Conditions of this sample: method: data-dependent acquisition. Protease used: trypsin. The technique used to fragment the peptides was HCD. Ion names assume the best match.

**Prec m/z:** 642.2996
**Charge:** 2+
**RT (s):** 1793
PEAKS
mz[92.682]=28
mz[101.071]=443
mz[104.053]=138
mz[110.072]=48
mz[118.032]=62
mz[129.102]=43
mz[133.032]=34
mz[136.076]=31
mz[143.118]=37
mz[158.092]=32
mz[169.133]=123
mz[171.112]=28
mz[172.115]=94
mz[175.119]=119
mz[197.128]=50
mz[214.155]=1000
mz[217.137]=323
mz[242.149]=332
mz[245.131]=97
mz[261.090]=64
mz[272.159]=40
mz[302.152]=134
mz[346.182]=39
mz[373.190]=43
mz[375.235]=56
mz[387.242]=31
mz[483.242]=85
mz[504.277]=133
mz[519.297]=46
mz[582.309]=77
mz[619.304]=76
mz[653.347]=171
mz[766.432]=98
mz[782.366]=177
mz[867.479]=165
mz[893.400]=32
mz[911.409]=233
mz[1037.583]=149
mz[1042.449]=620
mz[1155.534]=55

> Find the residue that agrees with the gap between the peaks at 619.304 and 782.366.
Difference 163.062, in line with tyrosine (Y) (residue mass 163.063).

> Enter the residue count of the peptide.
It has 10 residues.

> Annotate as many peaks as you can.
175.12 y1 +R, 375.24 y3 +SL, 504.28 y4 +E, 619.30 y5 +D, 782.37 y6 +Y, 911.41 y7 +E, 1042.45 y8 +M, 1155.53 y9 +L, 242.15 b2 +[+57.0215]-AL, 373.19 b3 +M, 158.09 y1-NH3, 893.40 y7-H2O, 101.07 a1, 214.16 a2, 217.14 internal LM-CO, 245.13 internal LM, 261.09 internal ME, 104.05 Imm-M, 136.08 Imm-Y

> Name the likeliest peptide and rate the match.
[+57.0215]-ALMEYDESLR (probable)